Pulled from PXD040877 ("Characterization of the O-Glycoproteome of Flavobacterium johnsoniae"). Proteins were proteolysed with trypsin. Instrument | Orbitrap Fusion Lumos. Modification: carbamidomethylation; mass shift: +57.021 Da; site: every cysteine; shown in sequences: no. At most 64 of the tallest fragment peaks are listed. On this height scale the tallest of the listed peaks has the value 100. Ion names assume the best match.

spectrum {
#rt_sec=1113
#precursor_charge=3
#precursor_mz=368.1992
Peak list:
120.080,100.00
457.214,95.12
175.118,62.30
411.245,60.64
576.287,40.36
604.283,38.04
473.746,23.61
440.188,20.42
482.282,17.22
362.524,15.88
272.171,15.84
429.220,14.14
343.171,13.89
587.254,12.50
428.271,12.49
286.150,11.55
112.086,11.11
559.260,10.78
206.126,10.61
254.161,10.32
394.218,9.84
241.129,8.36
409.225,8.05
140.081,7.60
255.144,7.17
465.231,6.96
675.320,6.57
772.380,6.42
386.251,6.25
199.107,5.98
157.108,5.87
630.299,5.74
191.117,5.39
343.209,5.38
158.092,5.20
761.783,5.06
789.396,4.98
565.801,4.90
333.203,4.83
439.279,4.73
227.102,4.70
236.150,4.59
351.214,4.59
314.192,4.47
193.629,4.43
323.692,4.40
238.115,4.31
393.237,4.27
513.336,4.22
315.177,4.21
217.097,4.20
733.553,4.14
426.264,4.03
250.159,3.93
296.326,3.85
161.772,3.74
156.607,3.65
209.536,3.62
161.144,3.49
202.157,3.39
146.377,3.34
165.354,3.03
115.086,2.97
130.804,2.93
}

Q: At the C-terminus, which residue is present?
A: Arginine (R)

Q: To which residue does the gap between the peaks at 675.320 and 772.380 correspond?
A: The distance between the peaks is 97.060, which fits the residue mass of proline (P), 97.053.

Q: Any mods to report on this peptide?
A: Nope.

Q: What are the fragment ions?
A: 112.086: imm(R-NH3) | 120.080: imm(F) | 157.108: y1-H2O | 158.092: y1-NH3 | 175.118: y1 | 206.126: y3-NH3++ | 250.159: y4++ | 254.161: int PR | 286.150: b2 | 314.192: y2-NH3 | 315.177: a3 | 323.692: y5++ | 343.171: b3 | 362.524: precursor-NH3+++ | 409.225: y7++ | 411.245: y3-NH3 | 428.271: y3 | 429.220: a4 | 440.188: b4-NH3 | 457.214: b4 | 465.231: y8-NH3++ | 473.746: y8++ | 482.282: y4-NH3 | 576.287: a5 | 587.254: b5-NH3 | 604.283: b5 | 675.320: b6 | 772.380: b7

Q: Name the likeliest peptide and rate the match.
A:
- REGNFAPRR, almost certain

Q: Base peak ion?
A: m/z 120.080 represents imm(F), namely the immonium ion of phenylalanine.

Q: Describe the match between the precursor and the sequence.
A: We calculate m/z 368.2003, so the error is -3.1 ppm.

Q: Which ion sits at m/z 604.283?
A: Ion: b5. m/z: 604.283. Corresponds to the first 5 residues (REGNF), charge 1+.

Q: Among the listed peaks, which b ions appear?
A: b2, b3, b4, b5, b6 and b7.